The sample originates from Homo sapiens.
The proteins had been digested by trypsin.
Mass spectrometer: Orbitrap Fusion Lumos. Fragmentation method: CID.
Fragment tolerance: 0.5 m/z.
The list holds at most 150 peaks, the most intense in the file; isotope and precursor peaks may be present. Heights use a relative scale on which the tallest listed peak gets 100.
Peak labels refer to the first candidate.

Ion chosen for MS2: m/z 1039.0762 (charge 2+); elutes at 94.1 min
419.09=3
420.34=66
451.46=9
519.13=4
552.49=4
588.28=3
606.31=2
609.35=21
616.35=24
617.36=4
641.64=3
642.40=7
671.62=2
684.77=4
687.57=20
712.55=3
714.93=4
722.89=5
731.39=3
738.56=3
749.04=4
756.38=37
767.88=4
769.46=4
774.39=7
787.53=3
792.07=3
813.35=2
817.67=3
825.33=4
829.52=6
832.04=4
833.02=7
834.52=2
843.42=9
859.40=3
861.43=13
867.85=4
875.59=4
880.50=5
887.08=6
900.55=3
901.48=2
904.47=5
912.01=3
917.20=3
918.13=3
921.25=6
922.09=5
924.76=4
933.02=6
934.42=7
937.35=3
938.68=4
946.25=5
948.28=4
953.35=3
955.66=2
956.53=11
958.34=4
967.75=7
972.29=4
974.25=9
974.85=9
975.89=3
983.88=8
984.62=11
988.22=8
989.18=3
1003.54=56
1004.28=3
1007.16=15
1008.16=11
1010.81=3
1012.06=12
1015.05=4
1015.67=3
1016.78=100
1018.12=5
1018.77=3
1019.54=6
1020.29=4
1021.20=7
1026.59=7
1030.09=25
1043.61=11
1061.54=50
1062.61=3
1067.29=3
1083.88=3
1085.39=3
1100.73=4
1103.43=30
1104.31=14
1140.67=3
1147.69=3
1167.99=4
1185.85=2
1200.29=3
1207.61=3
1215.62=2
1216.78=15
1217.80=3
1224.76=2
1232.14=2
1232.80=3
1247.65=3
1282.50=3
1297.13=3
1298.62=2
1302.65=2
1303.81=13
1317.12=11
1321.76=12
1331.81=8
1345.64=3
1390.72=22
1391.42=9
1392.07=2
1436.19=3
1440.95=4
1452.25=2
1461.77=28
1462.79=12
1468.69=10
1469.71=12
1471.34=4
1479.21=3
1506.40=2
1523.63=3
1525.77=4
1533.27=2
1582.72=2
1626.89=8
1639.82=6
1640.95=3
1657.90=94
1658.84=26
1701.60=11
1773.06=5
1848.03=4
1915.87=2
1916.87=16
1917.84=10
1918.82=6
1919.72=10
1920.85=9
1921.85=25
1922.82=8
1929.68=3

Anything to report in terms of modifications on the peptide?
Yes, modified as follows: a TMTpro tag on the N-terminus and a TMTpro tag on K14.

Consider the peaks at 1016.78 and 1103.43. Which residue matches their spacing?
The spacing comes out at 86.65. That corresponds to serine (S), residue mass 87.03.

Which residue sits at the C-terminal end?
K = lysine.

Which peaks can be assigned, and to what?
451.46	y1
609.35	y3
756.38	y4
1016.78	y6
1103.43	y7
1216.78	y8
1303.81	y9
1390.72	y10
1461.77	y11
1657.90	y13
420.34	b1
616.35	b3
687.57	b4
774.39	b5
861.43	b6
1061.54	b8
1321.76	b10
1468.69	b11
1525.77	b12
1626.89	b13
1639.82	y13-H2O
843.42	b6-H2O
956.53	b7-H2O
1043.61	b8-H2O
1140.67	b9-H2O
588.28	a3
1030.09	parent-H2O 2+
617.36	b3 iso1
1062.61	b8 iso1
1104.31	y7 iso1
1217.80	y8 iso1
1462.79	y11 iso1
1658.84	y13 iso1

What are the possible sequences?
[+304.2071]-DPVASSLSPYFGTK[+304.2071]
P(correct): 99%

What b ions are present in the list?
b1, b3, b4, b5, b6, b8, b10, b11, b12 and b13.

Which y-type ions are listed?
y1, y3, y4, y6, y7, y8, y9, y10, y11 and y13.

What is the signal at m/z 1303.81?
m/z 1303.81 is y9: the last 9 residues (SLSPYFGTK), charge 1+.